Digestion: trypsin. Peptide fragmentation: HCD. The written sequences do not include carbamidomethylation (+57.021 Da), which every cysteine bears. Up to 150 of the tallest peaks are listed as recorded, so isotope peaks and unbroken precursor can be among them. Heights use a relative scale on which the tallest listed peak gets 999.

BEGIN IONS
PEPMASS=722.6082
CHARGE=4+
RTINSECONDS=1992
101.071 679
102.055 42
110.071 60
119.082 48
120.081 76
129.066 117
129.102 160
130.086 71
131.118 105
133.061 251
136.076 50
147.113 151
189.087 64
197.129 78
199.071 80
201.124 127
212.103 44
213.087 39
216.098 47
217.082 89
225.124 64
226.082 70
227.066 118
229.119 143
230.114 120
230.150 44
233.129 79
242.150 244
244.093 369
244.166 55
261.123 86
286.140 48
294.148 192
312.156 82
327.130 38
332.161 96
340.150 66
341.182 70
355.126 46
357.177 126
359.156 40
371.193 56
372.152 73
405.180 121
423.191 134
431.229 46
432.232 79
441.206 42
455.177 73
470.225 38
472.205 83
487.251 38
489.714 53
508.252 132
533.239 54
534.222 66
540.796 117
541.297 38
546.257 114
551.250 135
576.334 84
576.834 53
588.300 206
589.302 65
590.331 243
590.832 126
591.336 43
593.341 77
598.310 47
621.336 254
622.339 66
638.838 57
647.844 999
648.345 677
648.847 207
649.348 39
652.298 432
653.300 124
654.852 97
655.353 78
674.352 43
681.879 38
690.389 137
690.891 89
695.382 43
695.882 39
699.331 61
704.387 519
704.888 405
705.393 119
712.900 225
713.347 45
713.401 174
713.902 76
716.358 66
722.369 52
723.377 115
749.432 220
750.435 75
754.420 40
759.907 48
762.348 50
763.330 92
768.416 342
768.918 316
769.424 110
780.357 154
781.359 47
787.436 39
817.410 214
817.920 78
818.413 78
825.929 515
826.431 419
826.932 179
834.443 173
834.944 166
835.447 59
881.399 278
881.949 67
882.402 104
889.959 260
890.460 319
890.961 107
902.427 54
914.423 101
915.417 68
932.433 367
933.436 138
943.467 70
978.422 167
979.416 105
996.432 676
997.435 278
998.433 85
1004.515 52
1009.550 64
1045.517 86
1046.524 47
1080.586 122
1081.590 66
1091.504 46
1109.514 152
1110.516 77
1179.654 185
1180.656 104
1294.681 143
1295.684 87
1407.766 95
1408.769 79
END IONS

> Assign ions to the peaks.
imm. Q 101.071, imm. E 102.055, imm. H 110.071, y1-H2O 129.102, y1-NH3 130.086, imm. Y 136.076, y1 147.113, N(deam)T-CO internal 189.087, N(deam)T-H2O internal 199.071, DL-CO internal 201.124, TQ-H2O internal 212.103, QD-CO internal 216.098, N(deam)T internal 217.082, b2-NH3 225.124, DL internal 229.119, TQ internal 230.114, y2-CH4SO 230.150, PY-CO internal 233.129, b2 242.150, QD internal 244.093, PY internal 261.123, AVD internal 286.140, y2 294.148, PYA internal 332.161, DLQ internal 357.177, TQE internal 359.156, b3 371.193, QDQ internal 372.152, y3-H2O 405.180, y3 423.191, PYAV internal 431.229, b11³⁺ 432.232, y7²⁺ 441.206, DLQD internal 472.205, y4-CH4SO 487.251, y8-H2O²⁺ 489.714, b4 508.252, y4-H2O 533.239, y4-NH3 534.222, b9²⁺ 540.796, b9²⁺ isotope 541.297, y9-H2O²⁺ 546.257, y4 551.250, y5-CH4SO 588.300, y5-CH4SO isotope 589.302, b10²⁺ 590.331, b10²⁺ isotope 590.832, b10²⁺ 2nd isotope 591.336, a5 593.341, b5 621.336, b5 isotope 622.339, b11-H2O²⁺ 638.838, b11²⁺ 647.844, b11²⁺ isotope 648.345, b11²⁺ 2nd isotope 648.847, b11²⁺ 3rd isotope 649.348, y5 652.298, y5 isotope 653.300, b12-H2O²⁺ 695.382, b12-H2O²⁺ isotope 695.882, b12²⁺ 704.387, b12²⁺ isotope 704.888, b12²⁺ 2nd isotope 705.393, y6-CH4SO 716.358, b6 749.432, b6 isotope 750.435, b13-NH3²⁺ 759.907, y6-H2O 762.348, y6-NH3 763.330, b13²⁺ 768.416, b13²⁺ isotope 768.918, b13²⁺ 2nd isotope 769.424, y6 780.357, y6 isotope 781.359, b14-NH3²⁺ 817.410, b14²⁺ 825.929, b14²⁺ isotope 826.431, b14²⁺ 2nd isotope 826.932, y7 881.399, y7 isotope 882.402, b15²⁺ 889.959, b15²⁺ isotope 890.460, b15²⁺ 2nd isotope 890.961, y8-CH4SO 932.433, y8-CH4SO isotope 933.436, y8-H2O 978.422, y8 996.432, y8 isotope 997.435, y8 2nd isotope 998.433, b8 1009.550, y9-CH4SO 1045.517, y9-CH4SO isotope 1046.524, b9 1080.586, b9 isotope 1081.590, y9-H2O 1091.504, y9 1109.514, y9 isotope 1110.516, b10 1179.654, b10 isotope 1180.656, b11 1294.681, b11 isotope 1295.684, b12 1407.766, b12 isotope 1408.769

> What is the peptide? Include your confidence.
  LQEHLKPYAVDLQDQIN(deam)TQTQEM(ox)K, probability 99%

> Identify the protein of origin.
Apolipoprotein A-IV (Apoa4, P06728), residues 131 to 154.